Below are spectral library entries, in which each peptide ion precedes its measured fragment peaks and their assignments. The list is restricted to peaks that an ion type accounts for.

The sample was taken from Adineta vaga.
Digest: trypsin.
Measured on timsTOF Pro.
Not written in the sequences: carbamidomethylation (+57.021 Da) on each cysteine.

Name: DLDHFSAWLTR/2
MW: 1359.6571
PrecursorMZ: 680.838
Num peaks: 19
389.252 14 y3
453.211 44 a4
481.206 76 b4
575.331 30 y4
600.279 34 a5
628.273 52 b5
646.367 49 y5
671.830 51 parent-H2O 2+
715.307 18 b6
733.399 219 y6
768.331 12 b7-H2O
786.343 20 b7
880.468 223 y7
972.422 12 b8
1017.528 174 y8
1114.545 17 y9-H2O
1132.554 121 y9
1245.642 38 y10
1360.667 999 parent
Reliability: near certain, 99%

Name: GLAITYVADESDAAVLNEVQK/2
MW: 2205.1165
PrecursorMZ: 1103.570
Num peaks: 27
242.149 149 b3
258.146 90 y2-NH3
355.238 94 b4
399.263 69 internal LAIT
456.286 143 b5
503.280 70 y4
601.335 410 b6-H2O
617.327 841 y5
690.423 197 a7
700.403 319 b7-H2O
718.416 986 b7
730.412 999 y6
771.440 91 b8-H2O
789.452 282 b8
829.478 511 y7
900.515 482 y8
904.480 157 b9
971.551 144 y9
973.990 99 y18-H2O 2+
974.479 284 y18-NH3 2+
1033.517 224 b10
1086.580 272 y10
1173.619 90 y11
1235.576 67 b12
1417.683 213 y13
1488.710 434 y14
1964.972 250 y18
Reliability: near certain, 99%